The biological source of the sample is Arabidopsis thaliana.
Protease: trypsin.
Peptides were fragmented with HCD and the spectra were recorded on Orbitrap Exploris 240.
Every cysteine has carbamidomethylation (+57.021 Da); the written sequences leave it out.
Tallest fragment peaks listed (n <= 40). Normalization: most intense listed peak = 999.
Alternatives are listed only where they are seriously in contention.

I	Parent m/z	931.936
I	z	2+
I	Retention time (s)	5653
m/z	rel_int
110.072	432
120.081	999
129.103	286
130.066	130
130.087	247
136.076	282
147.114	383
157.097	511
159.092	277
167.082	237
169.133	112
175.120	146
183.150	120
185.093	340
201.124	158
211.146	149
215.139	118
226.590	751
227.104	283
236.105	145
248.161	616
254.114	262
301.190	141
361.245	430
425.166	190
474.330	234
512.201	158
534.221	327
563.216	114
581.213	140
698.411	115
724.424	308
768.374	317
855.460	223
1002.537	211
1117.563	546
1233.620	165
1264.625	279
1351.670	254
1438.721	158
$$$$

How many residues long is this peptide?
16 amino acid residues.

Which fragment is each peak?
- 120.08: imm F
- 129.10: y1-H2O
- 130.09: y1-NH3
- 136.08: imm Y
- 147.11: y1
- 157.10: internal PS-CO
- 167.08: internal PS-H2O
- 185.09: internal PS
- 215.14: internal IT
- 227.10: internal EP
- 248.16: y2
- 361.25: y3
- 425.17: b4
- 474.33: y4
- 512.20: b5
- 534.22: internal PSSFD
- 724.42: y6
- 768.37: y13^2
- 855.46: y7
- 1002.54: y8
- 1117.56: y9
- 1264.63: y10
- 1351.67: y11

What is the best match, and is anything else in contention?
[Gln->pyro-Glu]-QSEPSSFDFMSYIITK (very high)

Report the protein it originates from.
Heterodimeric geranylgeranyl pyrophosphate synthase large subunit 1, chloroplastic (GGPPS1, P34802), residues 68 to 83; number of other genes with the same peptide: 1.

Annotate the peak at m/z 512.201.
m/z 512.201: b5, the first 5 residues (QSEPS), charge 1+.